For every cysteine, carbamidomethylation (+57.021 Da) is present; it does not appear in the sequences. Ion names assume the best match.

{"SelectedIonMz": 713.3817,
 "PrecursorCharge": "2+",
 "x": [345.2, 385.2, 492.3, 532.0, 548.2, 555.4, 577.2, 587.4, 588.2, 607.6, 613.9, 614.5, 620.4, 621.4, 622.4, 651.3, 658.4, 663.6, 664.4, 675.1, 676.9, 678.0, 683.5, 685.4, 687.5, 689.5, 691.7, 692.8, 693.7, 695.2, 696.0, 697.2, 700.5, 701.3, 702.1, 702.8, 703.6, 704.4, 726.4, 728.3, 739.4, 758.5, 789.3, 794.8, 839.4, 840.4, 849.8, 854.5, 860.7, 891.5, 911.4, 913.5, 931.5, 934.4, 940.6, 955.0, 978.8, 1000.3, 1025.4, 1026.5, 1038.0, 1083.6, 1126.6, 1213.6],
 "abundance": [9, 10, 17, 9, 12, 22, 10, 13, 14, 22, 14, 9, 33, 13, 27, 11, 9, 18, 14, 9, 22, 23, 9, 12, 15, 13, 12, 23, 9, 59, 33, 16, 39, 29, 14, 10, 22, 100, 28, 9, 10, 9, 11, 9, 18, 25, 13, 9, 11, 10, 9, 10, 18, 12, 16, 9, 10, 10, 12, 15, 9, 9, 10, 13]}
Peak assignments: y3 (345.2), y4 (492.3), b5 (587.4), y10++ (607.6), y5-NH3 (622.4), b6 (700.5), parent-H2O++ (704.4), y6 (726.4), y7 (839.4), b8 (934.4), y8 (1025.4), y9 (1126.6), y10 (1213.6)
Sequence: VLSTWLSM(+15.99)FGLR [0.99]
Modified residues: oxidation on M8
Formula: C66H104N16O17S
Calculated mass: 1424.7486 Da
Mass error: +0.2 ppm
Explained intensity: 30%
Cleavages seen: 7 of 11
Protein's organism: Ceratopteris richardii
Residues whose order the peaks leave open: V1-L2, S7-M8, G10-R12

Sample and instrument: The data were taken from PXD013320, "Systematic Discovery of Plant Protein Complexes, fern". Species: Ceratopteris richardii. Recorded for this sample: run type: fraction series; material: frond extract; extract: native extract, size exclusion chromatography. Enzyme used for proteolysis: trypsin. Data acquired on Orbitrap Fusion. Fragment tolerance: 0.5 m/z.